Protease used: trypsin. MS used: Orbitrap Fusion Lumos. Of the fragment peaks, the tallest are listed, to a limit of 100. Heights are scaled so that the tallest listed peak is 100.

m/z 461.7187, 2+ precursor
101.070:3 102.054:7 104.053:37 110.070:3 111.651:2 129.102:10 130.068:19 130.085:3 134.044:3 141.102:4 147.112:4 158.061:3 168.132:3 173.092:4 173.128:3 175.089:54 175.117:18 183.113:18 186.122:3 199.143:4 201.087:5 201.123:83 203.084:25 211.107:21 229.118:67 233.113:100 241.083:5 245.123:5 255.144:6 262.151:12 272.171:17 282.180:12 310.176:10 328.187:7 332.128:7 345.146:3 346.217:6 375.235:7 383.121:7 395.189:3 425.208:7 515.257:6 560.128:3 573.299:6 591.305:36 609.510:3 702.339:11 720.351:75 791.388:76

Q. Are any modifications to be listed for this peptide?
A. No.

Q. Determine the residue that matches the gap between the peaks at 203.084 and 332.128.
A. Observed difference: 129.044. Matching residue: glutamate (E). Residue mass: 129.043.

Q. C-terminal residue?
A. Arginine, R.

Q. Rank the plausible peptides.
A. MAEESISR [firm]

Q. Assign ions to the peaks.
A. y1 = 175.117, y2 = 262.151, y3 = 375.235, y5 = 591.305, y6 = 720.351, y7 = 791.388, b2 = 203.084, b3 = 332.128, y2-NH3 = 245.123, y5-H2O = 573.299, y6-H2O = 702.339, a2 = 175.089, AE-CO internal = 173.092, SI-CO internal = 173.128, SI-H2O internal = 183.113, AE internal = 201.087, SI internal = 201.123, Imm-E = 102.054, Imm-M = 104.053

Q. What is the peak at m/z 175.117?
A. m/z 175.117 is identified as y1, representing the last residue (R), charge 1+.

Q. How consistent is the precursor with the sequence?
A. +0.3 ppm, based on a calculated m/z of 461.7186.

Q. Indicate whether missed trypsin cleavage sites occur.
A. No, none.

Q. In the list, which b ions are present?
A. b2 and b3.